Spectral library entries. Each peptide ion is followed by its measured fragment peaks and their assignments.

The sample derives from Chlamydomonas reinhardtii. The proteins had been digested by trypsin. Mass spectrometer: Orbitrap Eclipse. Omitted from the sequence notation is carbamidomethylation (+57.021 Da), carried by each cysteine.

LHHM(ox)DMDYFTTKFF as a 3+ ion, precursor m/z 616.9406
[155.27, 10.4]
[181.51, 19.4]
[181.51, 100.0]
[230.15, 26.7] [int(TK)]
[255.28, 11.4]
[302.83, 11.3]
[313.15, 14.7] [y2]
[325.64, 30.0] [b5(2+)]
[350.75, 10.6]
[355.98, 12.1]
[388.21, 15.8] [b3]
[416.52, 14.3]
[416.67, 16.0]
[422.81, 10.2]
[441.25, 18.6] [y3]
[448.67, 76.9] [b7(2+)]
[478.27, 16.9] [int(FTTK)]
[516.21, 35.7]
[530.20, 74.1] [b8(2+)]
[542.30, 17.6] [y4]
[582.20, 12.5]
[589.12, 10.6]
[589.74, 16.6]
[603.74, 43.4] [b9(2+)]
[611.27, 34.6]
[643.35, 67.4] [y5]
[646.20, 14.0]
[654.76, 19.5]
[786.90, 11.4]
[790.41, 35.7] [y6]
[827.68, 12.2]
[896.34, 40.4] [b7]
[953.47, 12.3] [y7]
[967.09, 11.9]
[1059.40, 25.1] [b8]
[1068.50, 13.2] [y8]
[1090.54, 10.9]
[1298.88, 11.8]
[1768.12, 15.4]
[1976.72, 12.0]
Match confidence: 0.95

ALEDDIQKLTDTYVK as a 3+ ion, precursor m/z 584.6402
[157.13, 1.6]
[157.13, 61.0] [a2]
[181.52, 9.1]
[185.13, 24.5] [b2]
[215.14, 2.8] [int(LT)]
[239.15, 2.1]
[240.13, 2.7]
[243.13, 2.3] [int(LE)]
[246.18, 4.4] [y2]
[257.16, 1.8] [int(QK)]
[342.09, 4.3] [int(EDD-H2O)]
[360.10, 7.9] [int(EDD)]
[409.25, 1.6] [y3]
[427.18, 3.0]
[445.19, 2.9]
[455.18, 1.8]
[473.19, 2.8] [int(LEDD)]
[510.29, 9.4] [y4]
[539.79, 1.8] [y9-NH3(2+)]
[555.29, 1.7] [b10-H2O(2+)]
[560.96, 6.7] [y14(3+)]
[578.97, 1.6] [precursor-NH3(3+)]
[604.85, 4.5] [y10(2+)]
[625.32, 3.7] [y5]
[662.36, 6.5] [y11(2+)]
[719.87, 20.9] [y12(2+)]
[726.37, 11.9] [y6]
[775.39, 20.7] [y13-H2O(2+)]
[784.40, 100.0] [y13(2+)]
[784.44, 1.6]
[839.45, 11.0] [y7]
[840.94, 6.6] [y14(2+)]
[842.42, 2.5]
[929.46, 1.8]
[967.54, 7.9] [y8]
[1058.50, 3.1]
[1078.58, 1.7] [y9-NH3]
[1079.58, 1.9] [y9-NH3 M+1]
[1095.60, 4.8] [y9]
[1159.54, 1.8]
Match confidence: 0.99

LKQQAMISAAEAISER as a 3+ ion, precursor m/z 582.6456
[159.08, 19.2] [int(SA)]
[175.12, 18.2] [y1]
[181.52, 100.0]
[187.07, 12.5]
[240.13, 9.8]
[242.15, 21.6]
[388.20, 13.2] [y7(2+)]
[391.19, 54.5] [y3]
[393.24, 13.8]
[489.61, 9.5]
[502.58, 15.5]
[504.28, 53.4] [y4]
[520.26, 10.8]
[539.73, 9.6]
[554.38, 21.0]
[565.28, 10.7]
[575.32, 68.8] [y5]
[642.34, 10.9]
[682.33, 9.7]
[700.38, 25.5] [b6]
[704.36, 68.3] [y6]
[720.86, 10.1]
[752.86, 39.6]
[775.39, 39.6] [y7]
[779.38, 12.7]
[779.89, 17.3]
[782.41, 10.0]
[846.43, 16.9] [y8]
[933.46, 36.7] [y9]
[971.53, 10.6] [b9]
[1042.57, 16.9] [b10]
[1071.58, 10.7]
[1310.50, 9.5]
[1423.03, 10.1]
[1470.14, 11.3]
[1592.50, 10.2]
[1746.06, 11.1]
[1749.73, 10.2]
[1792.35, 10.0]
[1806.96, 11.1]
Match confidence: 0.99